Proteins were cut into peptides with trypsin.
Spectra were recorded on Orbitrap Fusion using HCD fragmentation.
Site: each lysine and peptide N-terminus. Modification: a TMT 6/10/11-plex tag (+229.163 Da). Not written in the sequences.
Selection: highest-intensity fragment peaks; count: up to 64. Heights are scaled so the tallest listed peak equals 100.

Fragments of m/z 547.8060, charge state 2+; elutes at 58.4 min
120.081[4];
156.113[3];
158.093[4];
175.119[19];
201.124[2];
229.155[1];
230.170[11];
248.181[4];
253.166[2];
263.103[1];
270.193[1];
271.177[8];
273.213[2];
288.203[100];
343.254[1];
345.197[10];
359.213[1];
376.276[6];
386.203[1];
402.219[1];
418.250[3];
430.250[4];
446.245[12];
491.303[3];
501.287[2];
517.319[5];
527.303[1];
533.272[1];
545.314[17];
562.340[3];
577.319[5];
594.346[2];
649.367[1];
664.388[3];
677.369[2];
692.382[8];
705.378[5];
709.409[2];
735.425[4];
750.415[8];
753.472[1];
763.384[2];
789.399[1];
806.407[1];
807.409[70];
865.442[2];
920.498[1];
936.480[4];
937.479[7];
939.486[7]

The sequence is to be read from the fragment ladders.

The neutral mass calculated from the precursor m/z 547.8060 and charge 2+ is 1093.597 Da.

y-ion ladder, read starting at the C-terminus, from H2O plus a proton (19.018):
y1 175.119: +156.101 = R
y2 288.203: +113.084 = L/I
y ion 649.367: +361.164 = an unassigned stretch
y ion 750.415: +101.048 = T
From the end of the y ladder to the whole peptide (MH+): 344.19 = D with the terminal +229.16

b ions read from the N-terminal end; the starting point is a proton (1.007):
b1 345.197: +344.190 = D with the terminal +229.16
b2 446.245: +101.048 = T
b3 545.314: +99.069 = V
b4 692.382: +147.068 = F
b5 807.409: +115.027 = D
b6 920.498: +113.089 = L/I
Between the last b ion and the whole peptide (MH+ - H2O): 156.10 = R

Matched peptide: DTVFDLR. Calculated mass: 1093.597 Da. Caveat: nothing in these steps tells L from I.

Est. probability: 0.99
Peak labels:
- 120.08: F immonium
- 158.09: y1-NH3
- 175.12: y1
- 201.12: internal TV
- 230.17: tag ion
- 263.10: internal FD
- 270.19: y2-H2O
- 271.18: y2-NH3
- 288.20: y2
- 345.20: b1
- 386.20: y3-NH3
- 418.25: a2
- 446.25: b2
- 517.32: a3
- 527.30: b3-H2O
- 533.27: y4-NH3
- 545.31: b3
- 649.37: y5
- 664.39: a4
- 692.38: b4
- 750.42: y6
- 789.40: b5-H2O
- 807.41: b5
- 920.50: b6